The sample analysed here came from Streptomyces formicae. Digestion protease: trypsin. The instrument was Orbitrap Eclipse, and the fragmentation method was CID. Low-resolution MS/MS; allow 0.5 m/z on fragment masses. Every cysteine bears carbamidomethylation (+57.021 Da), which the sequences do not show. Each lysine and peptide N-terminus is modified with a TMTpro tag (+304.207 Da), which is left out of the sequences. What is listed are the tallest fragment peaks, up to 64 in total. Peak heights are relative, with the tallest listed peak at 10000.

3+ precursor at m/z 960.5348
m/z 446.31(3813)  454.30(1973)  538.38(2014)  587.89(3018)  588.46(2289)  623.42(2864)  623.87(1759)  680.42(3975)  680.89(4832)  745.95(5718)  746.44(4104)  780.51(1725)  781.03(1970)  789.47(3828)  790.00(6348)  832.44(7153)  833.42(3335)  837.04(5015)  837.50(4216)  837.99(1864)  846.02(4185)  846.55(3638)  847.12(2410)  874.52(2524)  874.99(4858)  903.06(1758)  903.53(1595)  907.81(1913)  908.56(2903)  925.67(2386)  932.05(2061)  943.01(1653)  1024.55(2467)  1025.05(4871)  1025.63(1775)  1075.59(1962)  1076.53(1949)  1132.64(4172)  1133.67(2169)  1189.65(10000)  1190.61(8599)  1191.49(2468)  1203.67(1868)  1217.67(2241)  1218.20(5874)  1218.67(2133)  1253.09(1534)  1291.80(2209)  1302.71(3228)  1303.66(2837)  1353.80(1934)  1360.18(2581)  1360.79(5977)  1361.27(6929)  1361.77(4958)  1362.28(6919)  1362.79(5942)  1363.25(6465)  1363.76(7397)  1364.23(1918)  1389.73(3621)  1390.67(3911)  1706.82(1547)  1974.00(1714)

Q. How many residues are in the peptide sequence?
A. Its length is 24 residues.

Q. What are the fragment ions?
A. 446.31 y4 | 832.44 y8 | 1075.59 y11 | 1132.64 y12 | 1189.65 y13 | 1302.71 y14 | 1389.73 y15 | 1253.09 y23^2+ | 907.81 b3 | 454.30 b3^2+ | 587.89 b6^2+ | 623.42 b7^2+ | 680.89 b8^2+ | 745.95 b9^2+ | 789.47 b10^2+ | 846.02 b11^2+ | 874.99 b12^2+ | 1025.05 b16^2+ | 1217.67 b20^2+ | 538.38 b5^2+ or y11^2+ | 903.06 y19^2+ or b13^2+ | 833.42 y8 M+1 | 1133.67 y12 M+1 | 1190.61 y13 M+1 | 1390.67 y15 M+1

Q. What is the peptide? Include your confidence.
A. AVKPAVANMSLGGGADSALDTAVR
How sure: very strong, 99%
Not ruled out: none found

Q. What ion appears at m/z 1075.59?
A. m/z 1075.59 is due to y11, that is, the last 11 residues (GADSALDTAVR), charge 1+.